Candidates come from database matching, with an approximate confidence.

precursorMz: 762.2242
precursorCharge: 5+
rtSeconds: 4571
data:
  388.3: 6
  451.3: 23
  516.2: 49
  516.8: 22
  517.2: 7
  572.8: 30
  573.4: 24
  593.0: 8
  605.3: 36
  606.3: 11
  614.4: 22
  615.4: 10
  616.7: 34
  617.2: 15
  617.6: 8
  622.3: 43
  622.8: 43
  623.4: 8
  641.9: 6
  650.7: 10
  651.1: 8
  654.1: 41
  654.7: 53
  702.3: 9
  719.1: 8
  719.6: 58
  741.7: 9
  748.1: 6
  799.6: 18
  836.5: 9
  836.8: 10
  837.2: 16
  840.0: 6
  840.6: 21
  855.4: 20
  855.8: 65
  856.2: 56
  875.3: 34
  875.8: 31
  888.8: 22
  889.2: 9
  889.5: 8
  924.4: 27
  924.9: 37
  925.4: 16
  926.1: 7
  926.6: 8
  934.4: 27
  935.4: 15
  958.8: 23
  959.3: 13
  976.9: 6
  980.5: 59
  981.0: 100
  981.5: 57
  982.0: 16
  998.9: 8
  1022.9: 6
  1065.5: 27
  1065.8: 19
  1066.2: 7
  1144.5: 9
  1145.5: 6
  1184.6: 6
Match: (tmtpro)-VGENDDPLVGDK(tmtpro)PFK(tmtpro)VPSADAEYK(tmtpro) (99%)
Mods: a TMTpro tag on the N-terminus, a TMTpro tag on K12, a TMTpro tag on K15 and a TMTpro tag on K24; Chemical formula: C147[13C]28H276N32[15N]8O52; Mass error: -1.0 ppm; Intensity explained: 33%; Cleavages seen: 7 of 23; Species: Streptomyces formicae; Precursor neutral mass: 3806.085 Da; Residues whose order the peaks leave open: V1-D6, P7-L8, G10-K12, P13-V16, P17-E22
Interpreted peaks: 981.0 is y12(2+); 855.8 is y15(3+); 654.1 is y12(3+); 924.9 is b12(2+); 875.3 is b16(3+); 1065.5 is b22(3+); 934.4 is b6; 451.3 is y1; 958.8 is y18(3+); 614.4 is y2; 888.8 is y16(3+); 935.4 is b6 isotope; 615.4 is y2 isotope; 1144.5 is b8; 593.0 is y8(2+); 1145.5 is b8 isotope; 1184.6 is y8

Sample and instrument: Species of origin: Streptomyces formicae. The sample: material: whole-cell biomass; medium: SFM agar; time: 5 days growth. Enzyme: trypsin. Spectra were acquired by CID fragmentation; the instrument was Orbitrap Eclipse. Fragment tolerance: 0.5 m/z.